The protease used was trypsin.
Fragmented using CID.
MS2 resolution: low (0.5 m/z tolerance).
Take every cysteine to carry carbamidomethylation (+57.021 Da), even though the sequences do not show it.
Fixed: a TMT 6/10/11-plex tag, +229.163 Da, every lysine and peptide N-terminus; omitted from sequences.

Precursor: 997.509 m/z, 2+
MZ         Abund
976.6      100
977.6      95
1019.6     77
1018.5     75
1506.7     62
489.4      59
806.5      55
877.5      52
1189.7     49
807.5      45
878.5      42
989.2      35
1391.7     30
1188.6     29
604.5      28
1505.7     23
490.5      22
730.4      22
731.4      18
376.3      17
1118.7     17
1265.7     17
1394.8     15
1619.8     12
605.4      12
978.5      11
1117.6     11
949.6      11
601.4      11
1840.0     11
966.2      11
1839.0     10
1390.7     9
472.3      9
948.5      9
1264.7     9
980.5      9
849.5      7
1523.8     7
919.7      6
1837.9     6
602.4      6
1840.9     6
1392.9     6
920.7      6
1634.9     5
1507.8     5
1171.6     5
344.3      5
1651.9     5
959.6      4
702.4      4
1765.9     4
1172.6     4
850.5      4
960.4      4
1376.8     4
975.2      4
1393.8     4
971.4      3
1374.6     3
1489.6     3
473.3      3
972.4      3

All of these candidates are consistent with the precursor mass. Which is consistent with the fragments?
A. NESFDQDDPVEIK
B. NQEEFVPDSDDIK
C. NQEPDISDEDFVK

B, namely NQEEFVPDSDDIK.

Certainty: 99%
Peaks accounted for: 376.3: y1 | 489.4: y2 | 604.5: y3 | 806.5: y5 | 1018.5: y7 | 1117.6: y8 | 1264.7: y9 | 344.3: b1 | 472.3: b2 | 601.4: b3 | 730.4: b4 | 877.5: b5 | 976.6: b6 | 1188.6: b8 | 1390.7: b10 | 1505.7: b11 | 1376.8: y10-17 | 959.6: b6-17 | 1171.6: b8-17 | 849.5: a5 | 948.5: a6 | 473.3: b2 isotope | 490.5: y2 isotope | 605.4: y3 isotope | 1172.6: b8-17 isotope